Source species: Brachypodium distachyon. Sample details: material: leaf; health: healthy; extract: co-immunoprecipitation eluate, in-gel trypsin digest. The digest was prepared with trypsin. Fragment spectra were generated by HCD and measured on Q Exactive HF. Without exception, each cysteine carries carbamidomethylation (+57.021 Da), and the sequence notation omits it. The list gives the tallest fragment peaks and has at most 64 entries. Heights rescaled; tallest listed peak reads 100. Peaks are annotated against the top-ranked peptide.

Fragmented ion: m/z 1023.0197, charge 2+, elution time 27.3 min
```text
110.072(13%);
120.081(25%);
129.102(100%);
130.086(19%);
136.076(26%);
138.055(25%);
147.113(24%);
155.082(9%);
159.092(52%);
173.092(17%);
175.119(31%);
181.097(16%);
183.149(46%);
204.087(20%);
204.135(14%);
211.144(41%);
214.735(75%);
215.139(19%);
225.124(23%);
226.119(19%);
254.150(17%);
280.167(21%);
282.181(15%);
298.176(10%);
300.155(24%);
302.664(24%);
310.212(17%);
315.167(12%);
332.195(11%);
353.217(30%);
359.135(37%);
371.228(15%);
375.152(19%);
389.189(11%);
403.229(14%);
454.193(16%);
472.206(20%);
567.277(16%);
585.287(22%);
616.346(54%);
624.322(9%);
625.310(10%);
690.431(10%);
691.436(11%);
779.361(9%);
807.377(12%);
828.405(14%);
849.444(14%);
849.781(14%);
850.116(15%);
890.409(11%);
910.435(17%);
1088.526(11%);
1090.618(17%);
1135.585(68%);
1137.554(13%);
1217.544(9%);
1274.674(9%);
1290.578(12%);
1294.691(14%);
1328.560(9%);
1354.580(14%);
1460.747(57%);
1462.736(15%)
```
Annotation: 147.113 y1 +K; 1135.585 y11; 1460.747 y14 +PT[Formyl]V; 173.092 b2 +AT; 375.152 b4 +DS; 472.206 b5 +P; 585.287 b6 +L; 129.102 y1-H2O; 130.086 y1-NH3; 155.082 b2-H2O; 454.193 b5-H2O; 567.277 b6-H2O; 254.150 internal VPG; 280.167 internal SPL-H2O; 298.176 internal SPL; 136.076 imm. Y
Interpretation: ATDSPLPT[Formyl]VPGYDMAGVVVK
P(correct): 40%
Could also be: nothing close
Precursor neutral mass: 2044.025 Da